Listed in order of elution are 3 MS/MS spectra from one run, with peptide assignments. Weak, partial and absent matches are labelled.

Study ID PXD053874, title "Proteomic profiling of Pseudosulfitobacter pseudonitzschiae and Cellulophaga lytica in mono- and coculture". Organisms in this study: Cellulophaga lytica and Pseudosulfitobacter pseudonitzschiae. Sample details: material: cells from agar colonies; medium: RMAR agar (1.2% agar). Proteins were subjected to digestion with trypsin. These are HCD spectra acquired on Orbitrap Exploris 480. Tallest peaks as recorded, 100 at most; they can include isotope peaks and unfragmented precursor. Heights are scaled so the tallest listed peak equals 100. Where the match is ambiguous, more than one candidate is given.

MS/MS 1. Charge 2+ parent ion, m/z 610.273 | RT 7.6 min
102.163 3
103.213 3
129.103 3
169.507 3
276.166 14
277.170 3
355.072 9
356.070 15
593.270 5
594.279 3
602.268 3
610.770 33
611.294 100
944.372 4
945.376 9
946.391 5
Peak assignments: no assignments
Candidates, best first: no peptide assigned

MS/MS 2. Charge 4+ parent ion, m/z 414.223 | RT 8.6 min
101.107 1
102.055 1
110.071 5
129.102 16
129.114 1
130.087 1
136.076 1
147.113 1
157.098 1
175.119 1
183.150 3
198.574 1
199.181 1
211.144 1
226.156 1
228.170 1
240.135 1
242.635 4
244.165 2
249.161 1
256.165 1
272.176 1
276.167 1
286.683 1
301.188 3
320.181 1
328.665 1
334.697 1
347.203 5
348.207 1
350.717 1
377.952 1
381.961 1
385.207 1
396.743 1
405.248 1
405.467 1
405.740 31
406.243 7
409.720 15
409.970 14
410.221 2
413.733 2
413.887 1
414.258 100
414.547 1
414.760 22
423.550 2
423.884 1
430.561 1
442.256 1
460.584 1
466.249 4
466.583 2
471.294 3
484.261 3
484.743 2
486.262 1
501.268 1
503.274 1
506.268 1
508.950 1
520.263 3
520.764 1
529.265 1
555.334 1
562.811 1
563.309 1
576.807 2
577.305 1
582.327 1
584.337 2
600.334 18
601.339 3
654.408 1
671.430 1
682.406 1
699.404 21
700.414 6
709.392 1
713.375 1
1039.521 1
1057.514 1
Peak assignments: no assignments
Candidates, best first: not identified
Seems to contain ions of: KVEGIGPK (2+), giving y1 147.113, b2 228.170, y2 244.165, y3 301.188, y5 471.294, b6 584.337, y6 600.334, y7 699.404

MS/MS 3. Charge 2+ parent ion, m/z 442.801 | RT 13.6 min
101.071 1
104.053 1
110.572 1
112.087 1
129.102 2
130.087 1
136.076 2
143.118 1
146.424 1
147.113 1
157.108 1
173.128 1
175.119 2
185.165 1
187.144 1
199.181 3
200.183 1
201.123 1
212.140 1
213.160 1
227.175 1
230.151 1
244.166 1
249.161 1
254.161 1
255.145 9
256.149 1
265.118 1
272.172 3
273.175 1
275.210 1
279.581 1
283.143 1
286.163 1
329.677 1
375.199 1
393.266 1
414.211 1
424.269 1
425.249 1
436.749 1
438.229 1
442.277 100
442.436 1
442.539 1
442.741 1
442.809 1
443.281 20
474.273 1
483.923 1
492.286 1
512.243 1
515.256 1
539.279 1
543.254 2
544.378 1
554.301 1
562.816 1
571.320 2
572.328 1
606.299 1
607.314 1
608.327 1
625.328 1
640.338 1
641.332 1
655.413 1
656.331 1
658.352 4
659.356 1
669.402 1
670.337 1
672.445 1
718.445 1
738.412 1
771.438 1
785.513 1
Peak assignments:
* 101.071 = imm Q
* 129.102 = y1-H2O
* 130.087 = y1-NH3
* 147.113 = y1
* 185.165 = a2
* 213.160 = b2
* 275.210 = y2
* 393.266 = y7²⁺
* 544.378 = y5
* 655.413 = y6-NH3
* 672.445 = y6
* 785.513 = y7
Candidates, best first:
1) VLQGLVKK (confidence 0.80)
2) anything else (confidence 0.20)